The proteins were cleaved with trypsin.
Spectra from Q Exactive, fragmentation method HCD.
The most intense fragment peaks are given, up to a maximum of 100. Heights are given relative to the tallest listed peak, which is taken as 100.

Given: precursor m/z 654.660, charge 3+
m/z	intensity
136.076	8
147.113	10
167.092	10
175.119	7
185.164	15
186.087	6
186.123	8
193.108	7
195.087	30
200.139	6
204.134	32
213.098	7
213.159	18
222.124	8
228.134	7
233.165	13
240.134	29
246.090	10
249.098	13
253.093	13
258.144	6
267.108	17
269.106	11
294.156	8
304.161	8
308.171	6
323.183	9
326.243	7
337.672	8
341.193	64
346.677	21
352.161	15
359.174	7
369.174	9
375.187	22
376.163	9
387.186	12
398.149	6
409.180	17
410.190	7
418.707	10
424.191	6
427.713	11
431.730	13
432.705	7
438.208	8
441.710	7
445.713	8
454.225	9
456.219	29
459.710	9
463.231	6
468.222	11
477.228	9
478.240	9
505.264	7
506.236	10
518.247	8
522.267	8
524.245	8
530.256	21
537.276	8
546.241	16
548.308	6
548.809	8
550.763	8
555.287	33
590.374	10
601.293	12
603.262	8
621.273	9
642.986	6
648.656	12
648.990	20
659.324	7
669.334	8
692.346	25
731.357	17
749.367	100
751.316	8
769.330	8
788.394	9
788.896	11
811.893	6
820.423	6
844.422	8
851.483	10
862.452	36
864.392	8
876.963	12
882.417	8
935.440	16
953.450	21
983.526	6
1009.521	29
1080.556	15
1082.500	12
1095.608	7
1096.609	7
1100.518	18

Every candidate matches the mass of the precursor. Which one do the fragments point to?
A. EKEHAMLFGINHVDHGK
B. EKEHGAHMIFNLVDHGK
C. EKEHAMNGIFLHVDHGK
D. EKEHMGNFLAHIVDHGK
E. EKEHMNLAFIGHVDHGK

Option E: EKEHMNLAFIGHVDHGK. Matched b and y ions stand at 11 for A, 9 for B, 11 for C, 9 for D and 25 for E.

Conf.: very strong
What each peak is: y1 147.113; int(GH-CO) 167.092; y2-H2O 186.123; int(GH) 195.087; int(NL-CO) 200.139; y2 204.134; int(NL) 228.134; b2-H2O 240.134; int(MN) 246.090; int(EH-H2O) 249.098; int(DH) 253.093; b2 258.144; int(EH) 267.108; int(HM) 269.106; int(GHV) 294.156; int(IGH) 308.171; y3-H2O 323.183; y6-H2O^2 337.672; y3 341.193; y6^2 346.677; int(HVD) 352.161; int(MNL) 359.174; b3-H2O 369.174; y7^2 375.187; b6-H2O^2 376.163; b3 387.186; int(EHM) 398.149; int(GHVD) 409.180; y8^2 431.730; b7-H2O^2 432.705; y4-H2O 438.208; b7^2 441.710; y4 456.219; b8-H2O^2 468.222; b8^2 477.228; y9^2 505.264; b4-H2O 506.236; b4 524.245; y5-H2O 537.276; b9^2 550.763; y5 555.287; p-H2O^3 648.656; p-NH3^3 648.990; y6 692.346; y7-H2O 731.357; y7 749.367; b6-H2O 751.316; b6 769.330; y14^2 788.394; y14^2 13C 788.896; y8 862.452; b7 882.417; b8-H2O 935.440; b8 953.450; y9 1009.521; y10 1080.556; b9-H2O 1082.500; b9 1100.518